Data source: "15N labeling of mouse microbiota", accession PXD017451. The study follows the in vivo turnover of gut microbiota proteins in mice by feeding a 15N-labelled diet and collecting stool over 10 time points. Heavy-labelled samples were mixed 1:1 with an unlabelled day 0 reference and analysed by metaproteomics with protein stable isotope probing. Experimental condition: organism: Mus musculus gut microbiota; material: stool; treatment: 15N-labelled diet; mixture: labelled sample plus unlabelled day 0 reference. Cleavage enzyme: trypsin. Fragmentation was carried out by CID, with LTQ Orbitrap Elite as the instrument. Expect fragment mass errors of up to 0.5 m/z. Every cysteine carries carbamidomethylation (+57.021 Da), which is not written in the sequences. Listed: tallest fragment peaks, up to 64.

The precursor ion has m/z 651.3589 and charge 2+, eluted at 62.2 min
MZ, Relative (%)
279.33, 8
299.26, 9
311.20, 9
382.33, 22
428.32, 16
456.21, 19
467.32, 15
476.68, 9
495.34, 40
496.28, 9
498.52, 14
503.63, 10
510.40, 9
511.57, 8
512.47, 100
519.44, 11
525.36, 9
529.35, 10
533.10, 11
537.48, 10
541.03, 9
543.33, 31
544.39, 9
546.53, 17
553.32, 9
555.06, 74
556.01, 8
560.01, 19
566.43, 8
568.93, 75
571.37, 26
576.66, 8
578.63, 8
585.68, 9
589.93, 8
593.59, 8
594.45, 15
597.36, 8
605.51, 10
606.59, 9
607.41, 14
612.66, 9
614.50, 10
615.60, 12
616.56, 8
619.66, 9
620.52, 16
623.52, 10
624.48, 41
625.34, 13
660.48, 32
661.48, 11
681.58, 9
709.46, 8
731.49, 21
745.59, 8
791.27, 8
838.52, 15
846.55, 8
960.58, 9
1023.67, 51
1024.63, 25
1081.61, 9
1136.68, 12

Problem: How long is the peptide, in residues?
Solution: Peptide length = 12 residues.

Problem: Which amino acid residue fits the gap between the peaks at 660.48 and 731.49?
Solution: The distance between the peaks is 71.01, which fits the residue mass of alanine (A), 71.04.

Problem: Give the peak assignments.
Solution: {"279.33": "y2 +IF", "660.48": "y6", "731.49": "y7 +A", "846.55": "y8 +D", "456.21": "b4", "571.37": "b5 +D", "838.52": "b8 +APV", "1023.67": "b10 +NA", "512.47": "b10++", "1136.68": "b11 +I", "568.93": "b11++", "553.32": "b5-H2O", "624.48": "b6-H2O", "428.32": "a4", "543.33": "a5", "661.48": "y6 13C", "1024.63": "b10 13C"}

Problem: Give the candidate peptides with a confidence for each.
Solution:
1. VDKIDAPVNAIF [99%]

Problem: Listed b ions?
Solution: b4, b5, b8, b10 and b11.